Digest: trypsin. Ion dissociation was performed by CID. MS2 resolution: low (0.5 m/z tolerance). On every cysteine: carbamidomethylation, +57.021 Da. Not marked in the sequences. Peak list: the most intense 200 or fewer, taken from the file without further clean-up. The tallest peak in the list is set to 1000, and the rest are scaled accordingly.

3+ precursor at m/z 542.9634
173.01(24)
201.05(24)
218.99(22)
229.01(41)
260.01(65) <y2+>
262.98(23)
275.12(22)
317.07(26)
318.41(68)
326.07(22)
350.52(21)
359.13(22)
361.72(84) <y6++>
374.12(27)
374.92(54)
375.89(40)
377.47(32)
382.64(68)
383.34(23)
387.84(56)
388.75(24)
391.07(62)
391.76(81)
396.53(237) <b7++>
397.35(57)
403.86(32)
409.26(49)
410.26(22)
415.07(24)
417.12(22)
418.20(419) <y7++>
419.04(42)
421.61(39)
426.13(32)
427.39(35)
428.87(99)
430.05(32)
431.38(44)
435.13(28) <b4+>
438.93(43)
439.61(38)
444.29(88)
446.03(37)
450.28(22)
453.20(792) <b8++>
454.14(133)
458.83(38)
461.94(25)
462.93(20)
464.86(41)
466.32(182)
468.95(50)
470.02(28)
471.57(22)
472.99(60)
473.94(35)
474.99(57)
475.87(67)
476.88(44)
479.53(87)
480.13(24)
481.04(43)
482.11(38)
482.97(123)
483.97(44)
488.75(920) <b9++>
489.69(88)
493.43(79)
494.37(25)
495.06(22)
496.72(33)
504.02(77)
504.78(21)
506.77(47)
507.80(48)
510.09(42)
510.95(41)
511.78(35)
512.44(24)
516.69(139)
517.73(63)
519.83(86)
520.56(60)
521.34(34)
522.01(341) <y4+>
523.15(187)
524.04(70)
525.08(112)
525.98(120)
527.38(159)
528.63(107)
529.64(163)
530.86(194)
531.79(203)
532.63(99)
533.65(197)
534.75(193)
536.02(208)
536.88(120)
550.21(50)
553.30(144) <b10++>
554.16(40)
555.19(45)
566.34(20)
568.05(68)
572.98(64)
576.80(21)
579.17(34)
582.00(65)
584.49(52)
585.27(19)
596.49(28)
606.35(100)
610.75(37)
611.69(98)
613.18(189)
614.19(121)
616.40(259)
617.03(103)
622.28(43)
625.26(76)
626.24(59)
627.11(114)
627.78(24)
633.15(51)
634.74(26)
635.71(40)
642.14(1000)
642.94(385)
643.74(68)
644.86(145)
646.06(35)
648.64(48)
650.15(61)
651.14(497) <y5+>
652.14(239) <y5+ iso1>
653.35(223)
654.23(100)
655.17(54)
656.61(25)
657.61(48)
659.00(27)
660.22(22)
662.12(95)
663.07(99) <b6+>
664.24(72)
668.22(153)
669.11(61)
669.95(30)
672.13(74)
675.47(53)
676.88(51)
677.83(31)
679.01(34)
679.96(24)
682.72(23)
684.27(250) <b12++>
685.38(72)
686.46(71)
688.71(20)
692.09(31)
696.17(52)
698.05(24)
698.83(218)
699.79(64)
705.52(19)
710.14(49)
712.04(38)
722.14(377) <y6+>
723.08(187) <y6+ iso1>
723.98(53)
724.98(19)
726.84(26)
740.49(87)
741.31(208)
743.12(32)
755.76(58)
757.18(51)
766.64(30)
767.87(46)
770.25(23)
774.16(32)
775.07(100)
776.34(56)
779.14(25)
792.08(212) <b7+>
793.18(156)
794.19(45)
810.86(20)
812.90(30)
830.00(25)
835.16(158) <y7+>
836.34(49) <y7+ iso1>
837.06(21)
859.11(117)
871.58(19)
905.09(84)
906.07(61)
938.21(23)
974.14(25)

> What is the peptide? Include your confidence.
IHLADLELAEFDIK (99%)

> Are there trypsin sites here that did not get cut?
No.

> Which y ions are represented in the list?
y2, y4, y5, y6 and y7.

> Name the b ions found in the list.
b4, b6, b7, b8, b9, b10 and b12.